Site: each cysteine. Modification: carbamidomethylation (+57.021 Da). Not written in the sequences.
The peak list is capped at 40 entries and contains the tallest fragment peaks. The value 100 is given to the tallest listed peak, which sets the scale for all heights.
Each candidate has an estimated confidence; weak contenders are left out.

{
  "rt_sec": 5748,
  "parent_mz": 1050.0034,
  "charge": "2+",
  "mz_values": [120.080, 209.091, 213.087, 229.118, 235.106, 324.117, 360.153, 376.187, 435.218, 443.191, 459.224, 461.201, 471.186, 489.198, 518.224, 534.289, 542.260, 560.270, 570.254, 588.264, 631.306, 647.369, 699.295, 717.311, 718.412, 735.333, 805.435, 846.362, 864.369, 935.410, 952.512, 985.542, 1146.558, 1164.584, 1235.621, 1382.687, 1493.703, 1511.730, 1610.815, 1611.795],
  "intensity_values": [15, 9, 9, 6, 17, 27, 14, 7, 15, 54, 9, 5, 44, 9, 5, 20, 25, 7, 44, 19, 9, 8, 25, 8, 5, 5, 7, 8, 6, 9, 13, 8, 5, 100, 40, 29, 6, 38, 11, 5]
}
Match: EPDFVEFAPDFSAIVNSSK
Certainty: very strong
Mods: none | Molecular formula: C96H139N21O32 | Mass error: +1.3 ppm | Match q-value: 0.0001 | Precursor neutral mass: 2097.992 Da
Peak annotations: y4 (435.218) | y5 (534.289) | y6 (647.369) | y7 (718.412) | y8 (805.435) | y9 (952.512) | y11 (1164.584) | y12 (1235.621) | y13 (1382.687) | y14 (1511.730) | y15 (1610.815) | b4 (489.198) | b5 (588.264) | b6 (717.311) | b7 (864.369) | b8 (935.410) | y11-H2O (1146.558) | y14-H2O (1493.703) | b2-H2O (209.091) | b3-H2O (324.117) | b4-H2O (471.186) | b5-H2O (570.254) | b6-H2O (699.295) | b7-H2O (846.362) | a4 (461.201) | a5 (560.270) | int(PD) (213.087) | int(VE) (229.118) | int(FS) (235.106) | int(PDF) (360.153) | int(FVE) (376.187) | int(PDFV) (459.224) | int(PDFSA) (518.224) | int(PDFSAI) (631.306) | int(PDFVEF) (735.333) | immonium F (120.080)

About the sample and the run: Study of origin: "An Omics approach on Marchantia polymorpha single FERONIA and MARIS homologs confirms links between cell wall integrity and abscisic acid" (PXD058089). The sample derives from Marchantia polymorpha. Sample details: run type: fraction series; material: thallus with rhizoids; pooled conditions: Tak-1, Tak-2, Mpfer-1, Mpmri-1; extract: strong cation exchange fractionation; fraction: SCX fraction 7. Proteolysis was carried out with trypsin. Data were collected with HCD fragmentation on Q Exactive Plus.